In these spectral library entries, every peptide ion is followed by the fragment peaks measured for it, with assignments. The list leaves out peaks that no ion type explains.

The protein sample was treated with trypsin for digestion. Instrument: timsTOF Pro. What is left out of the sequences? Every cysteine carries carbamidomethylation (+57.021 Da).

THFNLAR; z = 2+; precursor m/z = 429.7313
m=229.126;h=3.65 y2-NH3,
m=239.116;h=2.72 b2,
m=246.154;h=1.72 y2,
m=262.115;h=8.64 int(FN),
m=342.209;h=1.41 y3-NH3,
m=359.237;h=5.10 y3,
m=386.176;h=3.65 b3,
m=446.234;h=2.16 int(FNLA),
m=456.255;h=7.95 y4-NH3,
m=473.280;h=15.21 y4,
m=500.224;h=3.27 b4,
m=595.301;h=1.09 b5-H2O,
m=603.319;h=3.03 y5-NH3,
m=620.349;h=100.00 y5,
m=757.405;h=7.06 y6
How sure: 0.99

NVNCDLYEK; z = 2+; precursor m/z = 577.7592
m=258.143;h=5.50 y2-H2O,
m=276.153;h=11.25 y2,
m=389.149;h=15.22 int(CDL),
m=390.105;h=60.06 int(NCD),
m=439.215;h=41.70 y3,
m=503.190;h=36.55 int(NCDL),
m=552.302;h=18.53 y4,
m=667.328;h=49.44 y5,
m=809.345;h=10.08 y6-H2O,
m=827.357;h=33.20 y6,
m=924.378;h=13.23 y7-NH3,
m=941.400;h=100.00 y7
How sure: 0.99

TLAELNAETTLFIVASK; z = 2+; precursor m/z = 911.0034
m=387.219;h=32.43 y4-NH3,
m=404.245;h=58.95 y4,
m=415.218;h=67.57 b4,
m=510.287;h=47.04 b5-H2O,
m=517.335;h=95.16 y5,
m=642.344;h=29.74 b6,
m=664.395;h=50.29 y6,
m=696.347;h=29.19 b7-NH3,
m=777.488;h=28.12 y7,
m=842.429;h=57.84 b8,
m=878.532;h=48.65 y8,
m=979.585;h=30.28 y9,
m=1108.615;h=69.21 y10,
m=1606.866;h=100.00 y15
How sure: 0.99

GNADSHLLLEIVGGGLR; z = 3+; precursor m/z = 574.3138
m=345.226;h=8.44 y3,
m=356.220;h=18.49 int(LLE),
m=402.251;h=10.41 y4,
m=442.239;h=17.42 y5-NH3,
m=459.267;h=100.00 y5,
m=541.302;h=10.24 y6-NH3,
m=558.335;h=89.40 y6,
m=564.207;h=10.59 b6-H2O,
m=671.423;h=15.98 y7,
m=678.281;h=29.98 b7-NH3,
m=695.310;h=23.52 b7,
m=800.472;h=13.28 y8,
m=808.390;h=50.44 b8,
m=1026.632;h=13.65 y10,
m=1050.515;h=22.99 b10
How sure: 0.99